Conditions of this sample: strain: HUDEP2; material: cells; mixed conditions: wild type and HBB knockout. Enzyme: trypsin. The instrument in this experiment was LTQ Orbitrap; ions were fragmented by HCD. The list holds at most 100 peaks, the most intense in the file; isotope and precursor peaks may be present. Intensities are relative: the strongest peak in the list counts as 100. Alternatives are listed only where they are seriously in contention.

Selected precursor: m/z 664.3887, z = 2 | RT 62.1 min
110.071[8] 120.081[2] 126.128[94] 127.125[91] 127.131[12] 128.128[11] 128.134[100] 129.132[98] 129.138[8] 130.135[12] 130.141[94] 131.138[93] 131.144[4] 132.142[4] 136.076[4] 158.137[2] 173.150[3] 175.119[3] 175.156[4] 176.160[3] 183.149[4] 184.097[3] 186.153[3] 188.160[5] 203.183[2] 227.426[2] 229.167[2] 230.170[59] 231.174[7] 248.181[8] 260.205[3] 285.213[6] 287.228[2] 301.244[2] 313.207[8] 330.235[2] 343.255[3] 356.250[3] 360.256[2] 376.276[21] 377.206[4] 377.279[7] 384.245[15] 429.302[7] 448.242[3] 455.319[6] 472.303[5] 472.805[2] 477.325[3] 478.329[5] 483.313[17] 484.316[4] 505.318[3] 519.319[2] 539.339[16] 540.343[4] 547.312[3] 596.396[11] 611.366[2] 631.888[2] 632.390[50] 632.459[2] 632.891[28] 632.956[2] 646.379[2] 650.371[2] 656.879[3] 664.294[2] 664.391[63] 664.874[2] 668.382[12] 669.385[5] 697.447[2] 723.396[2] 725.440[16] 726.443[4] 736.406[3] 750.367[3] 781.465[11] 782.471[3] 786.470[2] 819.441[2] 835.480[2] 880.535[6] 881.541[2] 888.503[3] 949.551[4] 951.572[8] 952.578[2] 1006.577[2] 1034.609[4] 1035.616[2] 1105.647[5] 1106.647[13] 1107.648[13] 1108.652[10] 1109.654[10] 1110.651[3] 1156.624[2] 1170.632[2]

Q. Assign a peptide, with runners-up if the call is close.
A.
1) (tmt)-M(ox)AVIEYK(tmt)	99%

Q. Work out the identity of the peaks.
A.
tag reporter	126.13
tag reporter	127.13
tag reporter	127.13
tag reporter	128.13
tag reporter	128.13
tag reporter	129.13
tag reporter	129.14
tag reporter	130.14
tag reporter	130.14
tag reporter	131.14
tag reporter	131.14
tag reporter+i	132.14
immonium Y	136.08
intact tag	230.17
intact tag+i	231.17
y1	376.28
b1	377.21
y1+i	377.28
b2-64	384.25
b2	448.24
b3-64	483.31
b3-64+i	484.32
a3	519.32
y2	539.34
y2+i	540.34
b3	547.31
b4-64	596.40
p-64(2+)	632.39
p-64(2+)+i	632.89
y3-18	650.37
p(2+)	664.39
y3	668.38
y3+i	669.39
b5-64	725.44
b5-64+i	726.44
y4	781.47
y4+i	782.47
y5	880.54
y5+i	881.54
b6-64	888.50
y6	951.57
y6+i	952.58

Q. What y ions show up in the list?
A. y1, y2, y3, y4, y5 and y6.

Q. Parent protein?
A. Large ribosomal subunit protein bL17m (MRPL17, Q9NRX2), residues 120 to 126.